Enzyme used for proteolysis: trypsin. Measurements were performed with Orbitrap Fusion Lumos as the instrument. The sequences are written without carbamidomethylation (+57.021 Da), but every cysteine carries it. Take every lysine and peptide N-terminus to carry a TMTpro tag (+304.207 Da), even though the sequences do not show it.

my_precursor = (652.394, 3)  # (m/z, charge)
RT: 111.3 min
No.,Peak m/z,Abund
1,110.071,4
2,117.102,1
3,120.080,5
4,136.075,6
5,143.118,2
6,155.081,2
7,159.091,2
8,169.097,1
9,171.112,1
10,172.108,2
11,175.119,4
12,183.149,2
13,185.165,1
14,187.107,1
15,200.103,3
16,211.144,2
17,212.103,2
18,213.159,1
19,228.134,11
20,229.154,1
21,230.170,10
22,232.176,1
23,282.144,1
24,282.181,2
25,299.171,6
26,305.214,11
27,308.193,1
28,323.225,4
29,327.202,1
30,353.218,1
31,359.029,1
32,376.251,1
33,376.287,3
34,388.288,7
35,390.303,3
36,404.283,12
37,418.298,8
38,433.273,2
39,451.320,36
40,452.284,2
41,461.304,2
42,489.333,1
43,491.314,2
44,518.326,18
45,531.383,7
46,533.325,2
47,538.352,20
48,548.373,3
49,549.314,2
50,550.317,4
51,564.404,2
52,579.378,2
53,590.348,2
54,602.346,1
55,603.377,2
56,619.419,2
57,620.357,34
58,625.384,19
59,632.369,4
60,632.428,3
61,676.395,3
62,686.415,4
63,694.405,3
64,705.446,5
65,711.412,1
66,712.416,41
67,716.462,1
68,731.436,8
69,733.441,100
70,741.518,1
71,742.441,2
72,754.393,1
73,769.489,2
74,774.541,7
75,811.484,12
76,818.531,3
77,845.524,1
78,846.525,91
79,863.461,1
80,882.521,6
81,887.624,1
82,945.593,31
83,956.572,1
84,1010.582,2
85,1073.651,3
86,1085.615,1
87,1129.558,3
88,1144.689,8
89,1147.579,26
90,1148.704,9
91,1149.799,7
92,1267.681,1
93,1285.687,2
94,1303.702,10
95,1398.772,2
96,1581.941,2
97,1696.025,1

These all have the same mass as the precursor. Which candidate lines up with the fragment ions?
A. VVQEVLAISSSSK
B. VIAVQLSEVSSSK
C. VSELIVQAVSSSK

C, sequence VSELIVQAVSSSK.

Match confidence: high, 99%
Peak assignments:
451.320  y1
538.352  y2
625.384  y3
712.416  y4
811.484  y5
882.521  y6
1010.582  y7
404.283  b1
491.314  b2
620.357  b3
733.441  b4
846.525  b5
945.593  b6
1073.651  b7
1144.689  b8
694.405  y4-H2O
602.346  b3-H2O
376.287  a1
705.446  a4
818.531  a5
143.118  int(AV-CO)
169.097  int(VS-H2O)
171.112  int(AV)
172.108  int(QA-CO)
185.165  int(IV-CO)
187.107  int(VS)
200.103  int(QA)
213.159  int(IV)
228.134  int(VQ)
299.171  int(VQA)
305.214  tag ion